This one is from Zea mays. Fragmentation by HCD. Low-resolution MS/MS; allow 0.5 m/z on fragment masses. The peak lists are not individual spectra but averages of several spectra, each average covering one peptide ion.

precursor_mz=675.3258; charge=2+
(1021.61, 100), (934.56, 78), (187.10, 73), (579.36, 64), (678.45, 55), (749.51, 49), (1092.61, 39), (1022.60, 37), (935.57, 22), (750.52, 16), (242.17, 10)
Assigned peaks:
579.36,y(5)
678.45,y(6)
749.51,y(7)
934.56,y(9)
1021.61,y(10)
1092.61,y(11)
187.10,b(2)
750.52,y(7) iso1
935.57,y(9) iso1
1022.60,y(10) iso1
Matches:
  DAAASGQAVAFDAR (prob. 0.99)
Molecular formula: C56H88N18O21
Monoisotopic mass: 1348.6371 Da
Explained intensity: 98%
Cleavages seen: 7 of 13
Order taken from the database: D1-A2, G6-Q7, A10-R14